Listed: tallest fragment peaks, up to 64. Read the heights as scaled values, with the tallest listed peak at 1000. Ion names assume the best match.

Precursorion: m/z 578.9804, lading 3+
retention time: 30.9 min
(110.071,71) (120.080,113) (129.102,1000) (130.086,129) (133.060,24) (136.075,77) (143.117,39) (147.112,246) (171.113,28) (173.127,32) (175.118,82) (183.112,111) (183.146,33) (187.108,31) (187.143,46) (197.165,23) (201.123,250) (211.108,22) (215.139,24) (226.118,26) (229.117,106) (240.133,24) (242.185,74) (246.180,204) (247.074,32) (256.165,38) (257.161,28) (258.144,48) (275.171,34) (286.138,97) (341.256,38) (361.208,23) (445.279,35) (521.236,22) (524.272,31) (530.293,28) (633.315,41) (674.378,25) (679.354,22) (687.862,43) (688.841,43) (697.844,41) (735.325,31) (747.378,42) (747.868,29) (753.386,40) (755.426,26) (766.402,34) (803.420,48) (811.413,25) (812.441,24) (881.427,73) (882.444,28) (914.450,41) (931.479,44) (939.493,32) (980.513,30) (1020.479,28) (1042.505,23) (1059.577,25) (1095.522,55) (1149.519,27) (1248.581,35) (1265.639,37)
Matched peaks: 147.11: y1 +K | 246.18: y2 +V | 361.21: y3 +D | 524.27: y4 +Y | 766.40: y6 +NK | 881.43: y7 +D | 980.51: y8 +V | 1095.52: y9 +D | 1265.64: y11 +GL | 633.32: y11++ | 697.84: y12++ +E | 747.38: y13++ +V | 811.41: y14++ +K | 242.19: b2 +LK | 341.26: b3 +V | 755.43: b7 | 687.86: b12++ | 129.10: y1-H2O | 130.09: y1-NH3 | 688.84: y12-H2O++ | 679.35: b12-NH3++ | 286.14: internal VEG | 521.24: internal DNKY | 136.08: Y immonium
Ranking:
  LKVEGLDVDNKYDVK: 99%
Modifications: none; Share of listed intensity explained: 58%; Bonds covered: 12 of 14; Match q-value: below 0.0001

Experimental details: Proteins were digested with trypsin. Data were collected with HCD fragmentation on Orbitrap Exploris 480.